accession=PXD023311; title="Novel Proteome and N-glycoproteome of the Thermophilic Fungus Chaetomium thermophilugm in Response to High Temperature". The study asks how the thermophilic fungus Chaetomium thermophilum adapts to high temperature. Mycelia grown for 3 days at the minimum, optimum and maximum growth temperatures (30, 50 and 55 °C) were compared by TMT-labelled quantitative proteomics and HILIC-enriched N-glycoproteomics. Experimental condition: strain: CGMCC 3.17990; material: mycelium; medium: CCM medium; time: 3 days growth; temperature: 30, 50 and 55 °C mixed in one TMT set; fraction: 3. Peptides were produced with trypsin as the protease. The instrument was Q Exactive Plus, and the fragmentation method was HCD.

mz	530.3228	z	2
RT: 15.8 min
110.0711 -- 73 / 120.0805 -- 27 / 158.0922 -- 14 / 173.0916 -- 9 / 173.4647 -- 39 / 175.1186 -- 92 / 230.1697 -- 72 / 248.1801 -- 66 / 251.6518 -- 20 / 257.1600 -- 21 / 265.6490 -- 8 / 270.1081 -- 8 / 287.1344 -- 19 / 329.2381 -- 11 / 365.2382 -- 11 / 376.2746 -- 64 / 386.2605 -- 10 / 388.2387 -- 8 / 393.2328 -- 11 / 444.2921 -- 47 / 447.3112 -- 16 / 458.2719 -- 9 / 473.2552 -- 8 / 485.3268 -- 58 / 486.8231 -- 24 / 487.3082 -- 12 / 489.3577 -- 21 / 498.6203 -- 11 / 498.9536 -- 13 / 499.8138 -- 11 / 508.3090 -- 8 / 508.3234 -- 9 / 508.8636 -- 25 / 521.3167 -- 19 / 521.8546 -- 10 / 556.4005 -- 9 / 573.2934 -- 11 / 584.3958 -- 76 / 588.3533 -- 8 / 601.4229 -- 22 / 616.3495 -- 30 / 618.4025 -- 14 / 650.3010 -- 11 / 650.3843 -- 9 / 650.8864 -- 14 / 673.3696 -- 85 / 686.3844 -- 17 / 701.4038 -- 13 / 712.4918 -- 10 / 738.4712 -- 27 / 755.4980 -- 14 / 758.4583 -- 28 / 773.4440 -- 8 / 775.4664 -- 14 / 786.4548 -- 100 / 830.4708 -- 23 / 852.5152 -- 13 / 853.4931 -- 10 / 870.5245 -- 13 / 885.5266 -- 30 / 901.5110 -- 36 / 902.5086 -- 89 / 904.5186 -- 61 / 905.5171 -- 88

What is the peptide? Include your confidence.
1. (tmt)-GTVEGLVR (confident)

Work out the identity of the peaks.
158.0922,y1-NH3
175.1186,y1
230.1697,tag ion
257.1600,y2-NH3
388.2387,b2
444.2921,y4
487.3082,b3
521.3167,precursor-H2O++
588.3533,a4
616.3495,b4
673.3696,b5
758.4583,a6
773.4440,y7
786.4548,b6
885.5266,b7